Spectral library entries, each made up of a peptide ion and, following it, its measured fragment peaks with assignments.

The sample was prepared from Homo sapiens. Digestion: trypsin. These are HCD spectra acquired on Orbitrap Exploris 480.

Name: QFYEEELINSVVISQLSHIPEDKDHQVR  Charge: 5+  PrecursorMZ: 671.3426
231.116 (95)
233.165 (90)
248.140 (104) a2
259.091 (120) EE internal
283.141 (250) NSV-H2O internal
286.177 (110) SVV internal
293.114 (137) YE internal
301.152 (319) NSV internal
338.182 (101) LSH internal
391.718 (96) y6(2+)
400.225 (115)
422.167 (158) b3-NH3
449.230 (108) y7(2+)
539.305 (280) y4
547.792 (96)
551.206 (132)
553.274 (92) y9-H2O(2+)
562.281 (464) y9(2+)
579.319 (117)
596.972 (347) y15(3+)
614.304 (101)
618.282 (96)
618.811 (138)
634.667 (434) y16(3+)
654.333 (165) y5
666.358 (197)
667.691 (585) y17(3+)
680.378 (157)
697.282 (120) b5
700.713 (202) y18(3+)
729.724 (177) y19(3+)
730.866 (261) y12(2+)
762.062 (180)
767.730 (174) y20(3+)
779.441 (177)
782.434 (101) y6
784.401 (131)
787.407 (180) y13(2+)
808.315 (210) b6-H2O
809.297 (179) b6-NH3
811.357 (89)
826.322 (529) b6
843.436 (104)
851.433 (142) y14(2+)
861.419 (170)
866.461 (199)
883.465 (103)
886.457 (105)
892.455 (107)
894.954 (1000) y15(2+)
911.413 (95) a7
912.465 (139)
921.397 (229) b7-H2O
939.411 (611) b7
941.438 (100)
951.496 (743) y16(2+)
974.496 (154)
1001.030 (625) y17(2+)
1029.525 (91)
1050.568 (107) y18(2+)
1052.492 (131) b8
1090.543 (103)
1123.549 (698) y9
1236.616 (90)
Match confidence: 99%

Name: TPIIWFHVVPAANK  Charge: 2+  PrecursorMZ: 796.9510
169.097 (67) PA internal
171.113 (199) a2
172.072 (76)
183.150 (85) PI-CO internal
199.109 (239) b2
211.145 (126) PI internal
218.151 (60)
226.119 (104)
226.344 (72)
226.375 (215)
240.135 (92) PAA internal
244.129 (87) y2-NH3
253.130 (67)
255.208 (49)
261.157 (295) y2
294.182 (119) b3-H2O
312.193 (626) b3
319.141 (192)
324.229 (96) PII internal
332.194 (159) y3
336.203 (51) HVV internal
354.178 (89) PAAN internal
355.161 (73)
397.282 (109) a4
407.266 (53) b4-H2O
418.244 (70) y8(2+)
425.277 (320) b4
471.213 (54) WFH internal
482.269 (67)
483.261 (164) y5-NH3
500.284 (1000) y5
570.284 (85) WFHV internal
583.362 (67) a5
584.819 (69) y10(2+)
593.346 (53) b5-H2O
599.353 (286) y6
611.358 (127) b5
641.361 (142) y11(2+)
669.352 (161)
683.370 (55)
698.423 (184) y7
746.428 (106) y13(2+)
758.426 (127) b6
775.442 (50)
782.438 (87)
787.952 (60) parent-H2O(2+)
788.451 (81) parent-H2O(2+) iso1
835.480 (408) y8
867.493 (60) a7
877.477 (50) b7-H2O
895.493 (192) b7
932.508 (57)
982.550 (428) y9
994.553 (290) b8
1050.588 (48)
1093.621 (427) b9
1168.629 (507) y10
1244.660 (61)
1261.711 (52) b11
1281.713 (216) y11
1332.752 (77) b12
1394.800 (81) y12
1395.799 (84) y12 iso1
1447.784 (62)
Match confidence: 99%

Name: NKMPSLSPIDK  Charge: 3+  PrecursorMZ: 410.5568
129.102 (523) y1-H2O
130.086 (289) y1-NH3
131.081 (117)
136.076 (365)
145.061 (215)
147.113 (638) y1
157.061 (70)
157.097 (144) PS-CO internal
159.077 (69)
159.113 (78)
173.056 (186)
173.128 (90) SL-CO internal
175.119 (136)
183.150 (207) PI-CO internal
185.055 (68)
185.093 (130) PS internal
197.129 (89)
201.124 (103) SL internal
202.083 (73)
211.146 (63) PI internal
215.139 (60)
226.119 (153) b2-NH3
226.365 (1000)
236.643 (484) y4(2+)
243.145 (199) b2
246.183 (130)
256.638 (63)
262.141 (627) y2
265.643 (71)
280.160 (147) y5(2+)
298.178 (78) PSL internal
304.163 (66)
326.172 (175) PID internal
344.183 (73)
356.177 (130) b3-H2O
360.158 (81)
374.186 (388) b3
375.231 (204)
402.184 (71)
413.204 (97) SPID internal
432.260 (92)
459.249 (67)
471.238 (102) b4
472.279 (827) y4
492.284 (86)
504.293 (92)
530.330 (78)
540.258 (241) b5-H2O
541.302 (67) y5-H2O
543.297 (104)
558.271 (283) b5
559.311 (627) y5
563.323 (229)
580.277 (102)
619.344 (219)
647.353 (161)
662.389 (138)
665.362 (177)
671.355 (152) b6
672.381 (154)
704.376 (170)
708.359 (76)
749.423 (80)
759.421 (72) y7
Match confidence: 99%

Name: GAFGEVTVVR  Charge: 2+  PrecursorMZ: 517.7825
111.044 (59)
120.081 (1000) F immonium
129.066 (75) b2
129.102 (112)
131.071 (25)
133.086 (95)
136.076 (31)
143.118 (63)
147.113 (27)
155.070 (100)
158.093 (27) y1-NH3
164.107 (46)
168.077 (74)
175.119 (220) y1
186.087 (84)
187.071 (24)
195.124 (24)
199.098 (32)
201.124 (31)
205.097 (101)
225.100 (31)
226.356 (387)
226.387 (87)
231.114 (34)
235.119 (54)
243.107 (71)
261.661 (86)
274.188 (49) y2
276.135 (34) b3
288.203 (67)
296.173 (39)
297.156 (160)
314.185 (26)
324.168 (46)
325.151 (139)
334.140 (93) FGE internal
354.178 (44)
373.258 (63) y3
381.189 (39)
382.173 (279)
425.260 (45)
467.263 (30)
474.304 (275) y4
494.273 (43)
500.275 (66)
505.287 (64)
508.294 (328)
522.316 (796)
573.373 (323) y5
635.403 (44)
692.422 (411)
702.415 (188) y6
703.429 (49)
741.431 (38) y7-H2O
759.437 (743) y7
791.494 (36)
809.386 (50)
835.430 (23)
842.493 (28)
848.514 (122)
905.537 (92)
906.511 (178) y8
907.503 (57)
922.465 (27)
Match confidence: 90%

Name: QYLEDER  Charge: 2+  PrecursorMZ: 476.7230
101.071 (49) a1
102.055 (76) E immonium
110.071 (64)
115.087 (32)
120.081 (32)
129.102 (197)
130.087 (35)
136.076 (851) Y immonium
143.118 (26)
147.113 (68)
157.134 (38)
159.077 (24)
173.092 (61)
175.119 (127) y1
185.129 (125)
189.087 (81)
201.088 (358)
217.083 (45)
226.351 (97)
226.383 (60)
231.098 (39)
244.167 (72)
246.125 (84)
246.181 (23)
247.108 (133)
249.160 (960)
264.135 (65) a2
274.119 (67) b2-H2O
275.102 (50) b2-NH3
275.208 (37)
277.155 (1000)
293.113 (74)
300.156 (34)
303.173 (30)
304.162 (296) y2
314.172 (102)
330.182 (85)
336.156 (44)
348.193 (466)
364.150 (46)
388.187 (27) b3-NH3
406.199 (24) YLE internal
419.188 (102) y3
432.217 (26)
444.221 (26)
449.241 (60)
458.231 (27)
467.717 (164) parent-H2O(2+)
502.258 (38)
515.261 (30)
530.220 (47) y4-H2O
548.231 (188) y4
562.285 (68)
608.318 (27)
631.273 (88) b5-H2O
633.322 (105)
661.316 (227) y5
674.347 (37)
704.358 (102)
707.384 (26)
737.331 (86)
766.442 (44)
803.427 (53)
824.381 (45) y6
Match confidence: 99%